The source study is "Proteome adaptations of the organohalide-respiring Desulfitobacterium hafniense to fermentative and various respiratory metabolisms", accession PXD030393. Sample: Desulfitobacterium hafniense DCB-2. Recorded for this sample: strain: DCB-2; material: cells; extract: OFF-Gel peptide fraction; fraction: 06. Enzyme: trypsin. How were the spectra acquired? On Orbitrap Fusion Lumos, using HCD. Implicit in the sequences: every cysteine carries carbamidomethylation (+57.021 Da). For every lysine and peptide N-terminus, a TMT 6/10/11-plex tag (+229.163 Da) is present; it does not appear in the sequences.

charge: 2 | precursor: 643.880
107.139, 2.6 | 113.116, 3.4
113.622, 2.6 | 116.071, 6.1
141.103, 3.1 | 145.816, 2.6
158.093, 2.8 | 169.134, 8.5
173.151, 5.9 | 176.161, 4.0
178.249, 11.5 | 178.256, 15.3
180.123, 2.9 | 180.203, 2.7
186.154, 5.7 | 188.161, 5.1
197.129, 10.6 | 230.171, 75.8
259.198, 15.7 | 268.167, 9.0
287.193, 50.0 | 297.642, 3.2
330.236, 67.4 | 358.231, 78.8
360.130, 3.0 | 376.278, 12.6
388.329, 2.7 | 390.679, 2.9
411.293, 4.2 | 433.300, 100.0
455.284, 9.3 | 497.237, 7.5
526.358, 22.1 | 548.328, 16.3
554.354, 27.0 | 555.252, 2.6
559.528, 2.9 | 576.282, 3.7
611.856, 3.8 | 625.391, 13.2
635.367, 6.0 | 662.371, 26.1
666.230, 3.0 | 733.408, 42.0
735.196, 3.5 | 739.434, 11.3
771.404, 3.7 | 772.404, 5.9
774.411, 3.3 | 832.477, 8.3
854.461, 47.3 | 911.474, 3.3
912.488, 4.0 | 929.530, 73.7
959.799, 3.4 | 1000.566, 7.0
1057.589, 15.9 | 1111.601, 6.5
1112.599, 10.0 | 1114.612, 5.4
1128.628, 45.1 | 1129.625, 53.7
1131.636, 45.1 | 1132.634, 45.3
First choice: GAPVANDGK
Confidence in the match: 0.99
Calculated monoisotopic mass: 1285.7396 Da; Bond coverage: 8 of 8; Protein: Uncharacterized protein (Dhaf_3035, B8FZZ7); Location: 391-399
Interpreted peaks: 169.134 -> internal PV-CO, 197.129 -> internal PV, 230.171 -> intact tag, 259.198 -> a1+, 268.167 -> internal APV, 287.193 -> b1+, 330.236 -> a2+, 358.231 -> b2+, 376.278 -> y1+, 433.300 -> y2+, 455.284 -> b3+, 497.237 -> internal PVAND, 526.358 -> a4+, 548.328 -> y3+, 554.354 -> b4+, 625.391 -> b5+, 635.367 -> prec-NH3++, 662.371 -> y4+, 733.408 -> y5+, 739.434 -> b6+, 832.477 -> y6+, 854.461 -> b7+, 929.530 -> y7+, 1000.566 -> y8+